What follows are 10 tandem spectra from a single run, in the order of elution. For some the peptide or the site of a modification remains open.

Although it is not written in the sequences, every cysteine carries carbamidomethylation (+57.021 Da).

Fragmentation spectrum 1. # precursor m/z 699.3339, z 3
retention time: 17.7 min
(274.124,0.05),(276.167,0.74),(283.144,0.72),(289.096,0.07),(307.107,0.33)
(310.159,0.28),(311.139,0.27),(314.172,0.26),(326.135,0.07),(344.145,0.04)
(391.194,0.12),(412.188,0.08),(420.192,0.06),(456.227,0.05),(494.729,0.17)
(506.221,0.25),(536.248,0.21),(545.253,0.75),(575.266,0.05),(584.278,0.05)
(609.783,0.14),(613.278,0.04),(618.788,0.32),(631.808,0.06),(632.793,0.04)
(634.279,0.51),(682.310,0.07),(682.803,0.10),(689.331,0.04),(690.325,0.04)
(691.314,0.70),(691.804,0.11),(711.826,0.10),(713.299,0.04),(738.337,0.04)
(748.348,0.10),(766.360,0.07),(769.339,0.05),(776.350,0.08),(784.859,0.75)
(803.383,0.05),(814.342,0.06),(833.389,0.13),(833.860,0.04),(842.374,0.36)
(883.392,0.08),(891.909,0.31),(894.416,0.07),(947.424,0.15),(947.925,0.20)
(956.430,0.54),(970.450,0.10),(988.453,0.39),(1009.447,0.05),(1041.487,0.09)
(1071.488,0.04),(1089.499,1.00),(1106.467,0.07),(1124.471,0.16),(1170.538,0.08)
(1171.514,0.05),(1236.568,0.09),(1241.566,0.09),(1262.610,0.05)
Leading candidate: AIEVDPTEAEAHRDAALCQ (prob. 0.90)
Fragment annotation: 307.107 y2; 420.192 y3; 833.389 y7; 970.450 y8; 1041.487 y9; 1170.538 y10; 1241.566 y11; 784.859 y14^2; 842.374 y15^2; 891.909 y16^2; 956.430 y17^2; 314.172 b3; 803.383 b15^2; 289.096 y2-H2O; 776.350 y14-NH3^2; 833.860 y15-NH3^2; 883.392 y16-NH3^2; 947.424 y17-H2O^2; 326.135 internal EVD-H2O; 344.145 internal EVD; 947.925 y17-H2O^2 13C

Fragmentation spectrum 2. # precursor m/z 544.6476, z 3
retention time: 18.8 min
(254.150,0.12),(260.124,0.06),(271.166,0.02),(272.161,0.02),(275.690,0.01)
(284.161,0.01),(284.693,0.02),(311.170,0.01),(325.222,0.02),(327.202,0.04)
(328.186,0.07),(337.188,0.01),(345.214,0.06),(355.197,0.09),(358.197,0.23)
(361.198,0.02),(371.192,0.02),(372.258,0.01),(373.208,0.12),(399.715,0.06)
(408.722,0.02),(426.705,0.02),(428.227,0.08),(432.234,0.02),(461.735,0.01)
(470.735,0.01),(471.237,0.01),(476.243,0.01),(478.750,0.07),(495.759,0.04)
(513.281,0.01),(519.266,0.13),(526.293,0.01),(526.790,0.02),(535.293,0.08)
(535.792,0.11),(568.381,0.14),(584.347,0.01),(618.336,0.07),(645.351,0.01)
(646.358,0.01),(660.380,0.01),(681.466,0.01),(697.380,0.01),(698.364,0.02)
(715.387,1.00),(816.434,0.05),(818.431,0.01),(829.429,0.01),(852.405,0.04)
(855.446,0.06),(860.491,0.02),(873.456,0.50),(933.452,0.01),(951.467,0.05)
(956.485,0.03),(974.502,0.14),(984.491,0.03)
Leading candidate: unassigned

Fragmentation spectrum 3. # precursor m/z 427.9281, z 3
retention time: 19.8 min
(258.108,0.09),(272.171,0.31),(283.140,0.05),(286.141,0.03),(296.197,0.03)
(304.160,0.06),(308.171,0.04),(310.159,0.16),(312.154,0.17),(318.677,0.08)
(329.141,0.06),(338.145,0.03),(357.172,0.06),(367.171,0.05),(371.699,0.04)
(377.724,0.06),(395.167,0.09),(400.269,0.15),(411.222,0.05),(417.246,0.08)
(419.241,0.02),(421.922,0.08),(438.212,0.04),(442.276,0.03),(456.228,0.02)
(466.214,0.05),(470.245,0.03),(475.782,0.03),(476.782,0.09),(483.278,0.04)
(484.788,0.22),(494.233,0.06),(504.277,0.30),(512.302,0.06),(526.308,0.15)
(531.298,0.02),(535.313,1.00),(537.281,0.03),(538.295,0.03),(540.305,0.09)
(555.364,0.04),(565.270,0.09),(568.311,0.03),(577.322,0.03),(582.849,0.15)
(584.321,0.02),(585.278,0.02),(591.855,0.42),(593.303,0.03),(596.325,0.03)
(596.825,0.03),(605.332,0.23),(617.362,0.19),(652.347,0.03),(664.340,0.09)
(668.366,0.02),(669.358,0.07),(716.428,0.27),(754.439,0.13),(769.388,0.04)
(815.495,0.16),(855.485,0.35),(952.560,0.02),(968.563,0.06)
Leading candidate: VLTLTK[Biotin]KPR (prob. 0.85); else something else (prob. 0.15)
Fragment annotation: 272.171 y2; 400.269 y3; 754.439 y4; 377.724 y4^2; 855.485 y5; 968.563 y6; 484.788 y6^2; 535.313 y7^2; 591.855 y8^2; 419.241 y5-H2O^2; 475.782 y6-H2O^2; 526.308 y7-H2O^2; 582.849 y8-H2O^2; 296.197 b3-H2O; 421.922 precursor-H2O^3; 456.228 internal TK[Biotin]; 483.278 internal K[Biotin]K; 584.321 internal TK[Biotin]K

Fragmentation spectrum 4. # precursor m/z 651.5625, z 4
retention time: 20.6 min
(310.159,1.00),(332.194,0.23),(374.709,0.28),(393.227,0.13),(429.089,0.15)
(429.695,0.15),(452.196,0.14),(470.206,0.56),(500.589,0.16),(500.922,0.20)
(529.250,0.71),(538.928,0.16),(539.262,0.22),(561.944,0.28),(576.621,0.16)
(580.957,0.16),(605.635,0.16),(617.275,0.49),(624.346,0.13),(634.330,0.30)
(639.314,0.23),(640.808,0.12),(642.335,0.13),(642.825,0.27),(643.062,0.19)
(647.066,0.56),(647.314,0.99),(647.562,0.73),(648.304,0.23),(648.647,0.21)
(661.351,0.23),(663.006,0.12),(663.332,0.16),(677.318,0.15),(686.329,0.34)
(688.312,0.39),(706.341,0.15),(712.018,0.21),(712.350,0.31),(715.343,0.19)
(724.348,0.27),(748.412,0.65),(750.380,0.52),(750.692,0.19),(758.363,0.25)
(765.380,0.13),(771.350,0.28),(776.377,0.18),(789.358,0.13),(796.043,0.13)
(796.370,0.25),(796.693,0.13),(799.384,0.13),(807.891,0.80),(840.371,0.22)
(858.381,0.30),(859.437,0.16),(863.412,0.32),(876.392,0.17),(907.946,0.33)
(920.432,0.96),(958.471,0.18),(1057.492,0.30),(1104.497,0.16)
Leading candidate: K[Biotin]DFATSIDKNTVHGSDSLENAK (prob. 0.90)
Fragment annotation: 332.194 y3; 661.351 y6; 776.377 y7; 863.412 y8; 920.432 y9; 1057.492 y10; 529.250 y10^2; 686.329 y13^2; 750.380 y14^2; 500.589 y14^3; 807.891 y15^2; 538.928 y15^3; 576.621 y16^3; 907.946 y17^2; 605.635 y17^3; 958.471 y18^2; 639.314 y18^3; 712.018 y20^3; 470.206 b2; 617.275 b3; 688.312 b4; 789.358 b5; 876.392 b6; 1104.497 b8; 724.348 b11^2; 561.944 b13^3; 580.957 b14^3; 648.304 b16^3; 677.318 b17^3; 796.043 b20^3; 758.363 y7-H2O; 799.384 y15-NH3^2; 452.196 b2-H2O; 771.350 b5-H2O; 858.381 b6-H2O; 429.695 b6-H2O^2; 715.343 b11-H2O^2; 647.066 precursor-H2O^4; 647.314 precursor-NH3^4; 500.922 y14^3 13C; 539.262 y15^3 13C; 647.562 precursor-NH3^4 13C; 712.350 y20^3 13C

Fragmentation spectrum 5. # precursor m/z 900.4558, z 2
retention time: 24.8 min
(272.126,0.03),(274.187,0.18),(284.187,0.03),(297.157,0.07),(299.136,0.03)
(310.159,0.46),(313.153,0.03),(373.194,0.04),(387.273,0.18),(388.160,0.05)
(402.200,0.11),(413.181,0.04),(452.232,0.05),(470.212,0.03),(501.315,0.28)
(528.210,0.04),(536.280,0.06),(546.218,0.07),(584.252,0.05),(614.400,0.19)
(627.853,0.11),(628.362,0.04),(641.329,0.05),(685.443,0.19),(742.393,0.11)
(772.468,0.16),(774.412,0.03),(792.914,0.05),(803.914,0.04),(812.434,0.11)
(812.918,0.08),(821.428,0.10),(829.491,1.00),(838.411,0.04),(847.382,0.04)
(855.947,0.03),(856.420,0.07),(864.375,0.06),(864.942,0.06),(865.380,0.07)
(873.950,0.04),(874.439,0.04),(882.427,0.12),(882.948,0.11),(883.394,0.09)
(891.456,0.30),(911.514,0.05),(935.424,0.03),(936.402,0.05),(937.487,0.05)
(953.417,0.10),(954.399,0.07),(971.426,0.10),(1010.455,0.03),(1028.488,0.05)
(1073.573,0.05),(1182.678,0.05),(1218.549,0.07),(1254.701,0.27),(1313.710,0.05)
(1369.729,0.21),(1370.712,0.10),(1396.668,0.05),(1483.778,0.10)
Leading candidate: ASGTNDK[Biotin]AGSALNLVR (prob. 0.55); else something else (prob. 0.45)
Fragment annotation: 274.187 y2; 387.273 y3; 501.315 y4; 614.400 y5; 685.443 y6; 772.468 y7; 829.491 y8; 1254.701 y10; 627.853 y10^2; 1369.729 y11; 1483.778 y12; 742.393 y12^2; 792.914 y13^2; 821.428 y14^2; 864.942 y15^2; 546.218 b6; 971.426 b8; 812.918 y14-NH3^2; 856.420 y15-NH3^2; 299.136 b4-H2O; 413.181 b5-H2O; 528.210 b6-H2O; 953.417 b8-H2O; 954.399 b8-NH3; 891.456 precursor-H2O^2; 584.252 internal NDK[Biotin]

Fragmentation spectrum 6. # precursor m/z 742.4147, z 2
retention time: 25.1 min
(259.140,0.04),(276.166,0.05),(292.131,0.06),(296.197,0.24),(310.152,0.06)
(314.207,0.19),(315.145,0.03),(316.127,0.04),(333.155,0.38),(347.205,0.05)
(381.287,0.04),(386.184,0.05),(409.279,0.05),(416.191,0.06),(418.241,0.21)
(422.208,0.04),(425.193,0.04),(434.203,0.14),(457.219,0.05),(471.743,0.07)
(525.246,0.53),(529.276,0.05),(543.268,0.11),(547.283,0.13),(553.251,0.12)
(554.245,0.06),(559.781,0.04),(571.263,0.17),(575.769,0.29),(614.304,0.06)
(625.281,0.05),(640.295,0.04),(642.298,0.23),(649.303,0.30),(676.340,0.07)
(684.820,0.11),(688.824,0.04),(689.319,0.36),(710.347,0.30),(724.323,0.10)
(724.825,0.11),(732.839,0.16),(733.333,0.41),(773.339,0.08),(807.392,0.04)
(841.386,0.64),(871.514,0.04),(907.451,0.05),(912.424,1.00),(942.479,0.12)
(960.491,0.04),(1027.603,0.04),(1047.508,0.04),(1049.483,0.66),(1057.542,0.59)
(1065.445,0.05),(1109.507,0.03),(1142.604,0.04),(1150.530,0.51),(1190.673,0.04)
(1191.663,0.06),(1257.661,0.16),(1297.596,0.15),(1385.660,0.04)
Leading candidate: LISLPYSRPQNVP (prob. 0.75); else something else (prob. 0.25)
Fragment annotation: 960.491 y8; 1057.542 y9; 529.276 y9^2; 1257.661 y11; 314.207 b3; 1027.603 b9; 942.479 y8-H2O; 471.743 y8-H2O^2; 296.197 b3-H2O; 409.279 b4-H2O

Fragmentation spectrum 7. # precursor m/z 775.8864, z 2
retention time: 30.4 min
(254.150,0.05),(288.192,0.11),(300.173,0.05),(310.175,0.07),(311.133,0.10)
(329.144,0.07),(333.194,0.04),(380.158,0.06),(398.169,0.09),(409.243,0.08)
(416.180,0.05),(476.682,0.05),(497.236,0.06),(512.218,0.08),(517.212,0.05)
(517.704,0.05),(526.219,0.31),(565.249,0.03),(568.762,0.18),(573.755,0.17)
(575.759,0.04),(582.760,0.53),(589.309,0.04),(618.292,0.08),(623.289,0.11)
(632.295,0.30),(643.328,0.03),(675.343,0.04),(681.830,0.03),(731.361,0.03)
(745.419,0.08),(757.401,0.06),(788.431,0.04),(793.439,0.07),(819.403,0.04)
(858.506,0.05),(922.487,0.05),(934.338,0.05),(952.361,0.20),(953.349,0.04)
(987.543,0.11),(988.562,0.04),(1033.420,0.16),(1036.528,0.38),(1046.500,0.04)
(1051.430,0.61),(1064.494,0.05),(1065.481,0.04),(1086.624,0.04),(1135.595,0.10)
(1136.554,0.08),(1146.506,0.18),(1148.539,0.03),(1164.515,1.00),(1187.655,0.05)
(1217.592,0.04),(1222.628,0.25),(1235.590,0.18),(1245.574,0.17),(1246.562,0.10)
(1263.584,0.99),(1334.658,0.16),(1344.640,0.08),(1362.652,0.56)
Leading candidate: EAQSVNEGDVLVVLG with a sodium ion in place of a proton (+21.982 Da) (unlocalised) (prob. 0.90)
Fragment annotation: 288.192 y3; 793.439 y8; 922.487 y9; 1036.528 y10; 1135.595 y11; 1222.628 y12; 329.144 b3; 416.180 b4; 952.361 b9; 1051.430 b10; 1164.515 b11; 1263.584 b12; 1362.652 b13; 311.133 b3-H2O; 398.169 b4-H2O; 497.236 b5-H2O; 1033.420 b10-H2O; 1146.506 b11-H2O; 1245.574 b12-H2O; 1246.562 b12-NH3; 1344.640 b13-H2O; 1235.590 a12; 1334.658 a13

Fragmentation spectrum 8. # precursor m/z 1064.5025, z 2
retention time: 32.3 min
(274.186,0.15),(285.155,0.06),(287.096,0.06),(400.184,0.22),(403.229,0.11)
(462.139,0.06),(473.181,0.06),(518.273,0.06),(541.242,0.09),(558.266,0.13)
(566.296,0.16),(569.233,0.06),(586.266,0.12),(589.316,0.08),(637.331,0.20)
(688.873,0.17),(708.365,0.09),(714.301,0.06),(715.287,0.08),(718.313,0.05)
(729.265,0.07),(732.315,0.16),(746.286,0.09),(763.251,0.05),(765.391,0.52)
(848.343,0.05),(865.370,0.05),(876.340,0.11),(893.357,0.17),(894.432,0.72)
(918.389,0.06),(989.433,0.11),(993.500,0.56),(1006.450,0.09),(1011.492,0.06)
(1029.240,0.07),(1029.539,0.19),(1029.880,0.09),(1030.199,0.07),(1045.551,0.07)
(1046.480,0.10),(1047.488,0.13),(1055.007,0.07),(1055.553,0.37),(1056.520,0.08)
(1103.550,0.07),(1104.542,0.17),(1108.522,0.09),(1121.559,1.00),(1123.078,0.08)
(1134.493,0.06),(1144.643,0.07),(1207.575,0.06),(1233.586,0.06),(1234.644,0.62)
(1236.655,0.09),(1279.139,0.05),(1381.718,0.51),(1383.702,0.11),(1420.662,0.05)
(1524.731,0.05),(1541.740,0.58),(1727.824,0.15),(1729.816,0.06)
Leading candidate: IGNDWCFIQVEGAAYEVR selected as M+1 (prob. 0.99)
Fragment annotation: 274.186 y2; 403.229 y3; 566.296 y4; 637.331 y5; 708.365 y6; 765.391 y7; 894.432 y8; 993.500 y9; 1121.559 y10; 1234.644 y11; 1381.718 y12; 1541.740 y13; 1727.824 y14; 285.155 b3; 400.184 b4; 586.266 b5; 746.286 b6; 893.357 b7; 1006.450 b8; 1134.493 b9; 1233.586 b10; 1103.550 y10-H2O; 1104.542 y10-NH3; 1524.731 y13-NH3; 569.233 b5-NH3; 729.265 b6-NH3; 876.340 b7-NH3; 989.433 b8-NH3; 558.266 a5; 865.370 a7; 1055.007 precursor-H2O^2; 287.096 internal GND; 473.181 internal GNDW

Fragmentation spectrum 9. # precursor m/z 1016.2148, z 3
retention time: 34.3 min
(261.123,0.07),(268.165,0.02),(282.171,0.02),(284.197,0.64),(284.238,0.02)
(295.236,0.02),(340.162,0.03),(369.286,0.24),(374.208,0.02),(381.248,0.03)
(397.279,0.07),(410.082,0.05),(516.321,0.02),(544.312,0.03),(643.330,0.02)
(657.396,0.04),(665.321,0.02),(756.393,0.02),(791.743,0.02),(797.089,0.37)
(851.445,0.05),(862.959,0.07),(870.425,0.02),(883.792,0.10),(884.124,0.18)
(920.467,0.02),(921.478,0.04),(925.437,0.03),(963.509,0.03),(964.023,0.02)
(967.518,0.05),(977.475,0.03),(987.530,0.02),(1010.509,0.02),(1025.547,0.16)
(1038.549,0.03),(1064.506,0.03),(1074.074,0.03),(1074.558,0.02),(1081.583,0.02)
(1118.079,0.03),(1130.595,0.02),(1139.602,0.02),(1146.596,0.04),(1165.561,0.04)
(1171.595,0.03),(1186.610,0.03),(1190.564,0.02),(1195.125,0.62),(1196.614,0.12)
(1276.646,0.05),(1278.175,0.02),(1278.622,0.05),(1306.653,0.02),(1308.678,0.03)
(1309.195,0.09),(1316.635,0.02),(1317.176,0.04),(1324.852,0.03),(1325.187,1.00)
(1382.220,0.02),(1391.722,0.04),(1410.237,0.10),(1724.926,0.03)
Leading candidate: ILGLPYPGGQPIDQLAQQGNPEAIRFPR selected as M+1 (prob. 0.90)
Fragment annotation: 1724.926 y15; 862.959 y15^2; 920.467 y16^2; 1025.547 y18^2; 1118.079 y20^2; 1146.596 y21^2; 1195.125 y22^2; 1276.646 y23^2; 1325.187 y24^2; 921.478 y25^3; 1410.237 y26^2; 284.197 b3; 397.279 b4; 657.396 b6; 1081.583 y9-H2O; 1139.602 y10-NH3; 1186.610 y22-NH3^2; 369.286 a4; 261.123 internal PY; 268.165 internal GLP; 340.162 internal PGGQ; 374.208 internal LPY; 381.248 internal LGLP

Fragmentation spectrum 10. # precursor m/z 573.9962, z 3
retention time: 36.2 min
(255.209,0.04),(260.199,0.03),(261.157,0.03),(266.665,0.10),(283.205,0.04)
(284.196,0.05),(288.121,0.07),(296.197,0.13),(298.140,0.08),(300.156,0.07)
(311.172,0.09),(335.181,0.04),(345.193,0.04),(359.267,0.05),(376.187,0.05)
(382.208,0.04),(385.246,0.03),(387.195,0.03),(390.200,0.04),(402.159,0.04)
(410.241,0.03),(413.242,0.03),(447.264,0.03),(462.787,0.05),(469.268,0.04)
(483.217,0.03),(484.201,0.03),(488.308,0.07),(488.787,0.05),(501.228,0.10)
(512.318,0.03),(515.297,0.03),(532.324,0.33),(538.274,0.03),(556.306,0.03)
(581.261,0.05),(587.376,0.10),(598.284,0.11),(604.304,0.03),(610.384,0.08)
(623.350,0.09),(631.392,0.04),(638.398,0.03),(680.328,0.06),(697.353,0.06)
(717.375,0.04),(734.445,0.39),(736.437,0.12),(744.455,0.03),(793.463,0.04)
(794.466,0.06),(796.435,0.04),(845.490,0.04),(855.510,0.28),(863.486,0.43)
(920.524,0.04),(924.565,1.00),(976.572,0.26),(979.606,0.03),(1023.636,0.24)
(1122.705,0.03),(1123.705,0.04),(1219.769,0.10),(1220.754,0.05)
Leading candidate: VSEANPVVPT[Dehydrated]LVPLFR (prob. 0.40); else something else (prob. 0.60)
Fragment annotation: 532.324 y4; 266.665 y4^2; 631.392 y5; 924.565 y8; 462.787 y8^2; 1023.636 y9; 512.318 y9^2; 1122.705 y10; 1219.769 y11; 610.384 y11^2; 387.195 b4; 501.228 b5; 598.284 b6; 697.353 b7; 515.297 y4-NH3; 298.140 b3-H2O; 483.217 b5-H2O; 484.201 b5-NH3; 581.261 b6-NH3; 680.328 b7-NH3; 288.121 internal SEA; 296.197 internal PVV; 311.172 internal NPV; 382.208 internal ANPV; 402.159 internal SEAN; 410.241 internal NPVV; 1123.705 y10 13C

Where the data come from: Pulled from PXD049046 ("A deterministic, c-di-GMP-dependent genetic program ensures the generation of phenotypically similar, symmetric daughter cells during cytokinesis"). The sample was obtained from Myxococcus xanthus. The sample: material: cells; treatment: biotin 100 µM and cephalexin 35 µg/ml; time: 4 h; medium: 1% CTT liquid medium; extract: streptavidin enrichment of biotinylated proteins, on-bead tryptic digest. The proteins were cleaved with trypsin. Tandem mass spectra were obtained on Orbitrap Exploris 480 by means of HCD fragmentation.